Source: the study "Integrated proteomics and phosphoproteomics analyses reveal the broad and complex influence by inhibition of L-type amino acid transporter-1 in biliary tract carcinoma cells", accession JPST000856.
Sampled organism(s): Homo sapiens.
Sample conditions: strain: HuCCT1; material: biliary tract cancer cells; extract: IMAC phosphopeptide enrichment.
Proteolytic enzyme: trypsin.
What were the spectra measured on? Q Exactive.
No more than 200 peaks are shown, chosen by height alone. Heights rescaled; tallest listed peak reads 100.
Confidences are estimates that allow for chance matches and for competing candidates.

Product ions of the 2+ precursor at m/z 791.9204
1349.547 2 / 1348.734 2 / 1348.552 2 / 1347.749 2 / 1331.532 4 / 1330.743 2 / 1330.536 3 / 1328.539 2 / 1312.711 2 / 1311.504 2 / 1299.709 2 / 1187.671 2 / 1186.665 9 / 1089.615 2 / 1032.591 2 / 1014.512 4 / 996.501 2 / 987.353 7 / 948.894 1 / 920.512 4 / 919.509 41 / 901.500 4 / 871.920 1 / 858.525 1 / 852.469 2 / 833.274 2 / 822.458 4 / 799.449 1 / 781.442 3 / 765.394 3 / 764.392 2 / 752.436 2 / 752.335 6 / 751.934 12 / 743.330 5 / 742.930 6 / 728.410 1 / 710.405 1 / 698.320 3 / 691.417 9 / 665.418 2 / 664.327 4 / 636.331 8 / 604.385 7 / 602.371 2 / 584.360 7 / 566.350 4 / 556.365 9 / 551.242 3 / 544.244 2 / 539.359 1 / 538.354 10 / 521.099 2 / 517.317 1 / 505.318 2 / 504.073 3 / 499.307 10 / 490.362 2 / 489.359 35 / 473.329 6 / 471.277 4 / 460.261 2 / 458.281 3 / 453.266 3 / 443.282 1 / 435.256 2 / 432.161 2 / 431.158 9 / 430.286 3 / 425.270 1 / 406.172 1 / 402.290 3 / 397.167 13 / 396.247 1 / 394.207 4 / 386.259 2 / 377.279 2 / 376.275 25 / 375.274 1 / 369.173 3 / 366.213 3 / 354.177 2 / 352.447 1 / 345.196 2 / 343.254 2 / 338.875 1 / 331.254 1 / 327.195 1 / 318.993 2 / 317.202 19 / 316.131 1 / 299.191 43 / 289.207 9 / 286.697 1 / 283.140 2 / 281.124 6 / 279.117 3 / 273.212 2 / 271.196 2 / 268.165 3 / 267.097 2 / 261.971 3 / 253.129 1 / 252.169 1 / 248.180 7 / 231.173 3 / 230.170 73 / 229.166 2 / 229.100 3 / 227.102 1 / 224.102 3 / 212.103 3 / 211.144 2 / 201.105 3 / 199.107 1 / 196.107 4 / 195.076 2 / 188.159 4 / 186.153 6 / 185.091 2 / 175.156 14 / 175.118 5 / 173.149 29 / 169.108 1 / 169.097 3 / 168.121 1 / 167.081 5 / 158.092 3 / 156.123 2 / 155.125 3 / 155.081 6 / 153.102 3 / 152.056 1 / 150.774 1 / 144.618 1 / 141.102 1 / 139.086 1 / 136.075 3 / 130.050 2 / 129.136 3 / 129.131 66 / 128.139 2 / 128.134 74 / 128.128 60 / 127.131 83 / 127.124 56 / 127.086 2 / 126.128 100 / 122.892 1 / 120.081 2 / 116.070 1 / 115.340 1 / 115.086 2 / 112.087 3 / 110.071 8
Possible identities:
  [TMT6plex]-S[Phospho]PGLPMSDLK[TMT6plex] | 99%
Elemental formula: C61[13C]8H118N13[15N]2O22PS
Calculated mass: 1581.8243 Da
Error: +1.2 ppm
Matched intensity: 64%
Cleavages seen: 9 of 9
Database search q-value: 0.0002
Protein: Myosin phosphatase Rho-interacting protein (MPRIP, Q6WCQ1)
Precursor neutral mass: 1581.826 Da
Peak identities:
126.128	reporter ion
127.131	reporter ion
128.134	reporter ion
230.170	tag ion
129.131	reporter ion
128.128	reporter ion
127.124	reporter ion
919.509	y6
489.359	y2
376.275	y1
397.167	b1
1186.665	y9
691.417	y4
431.158	internal-PMSD
636.331	a4
604.385	y3
742.930	precursor-H3PO4^2+
566.350	b4-H3PO4
920.512	y6 13C
901.500	y6-H2O
822.458	y5
664.327	b4
369.173	a1
453.266	b3-H3PO4
268.165	internal-PGL
231.173	tag ion 13C
551.242	b3
129.136	reporter ion
377.279	y1 13C
996.501	b8-H3PO4
128.139	reporter ion
1089.615	y8
1187.671	y9 13C
460.261	y6^2+
1032.591	y7
544.244	internal-PMSDL
490.362	y2 13C
432.161	internal-PMSD 13C
396.247	b2-H3PO4
316.131	internal-PMS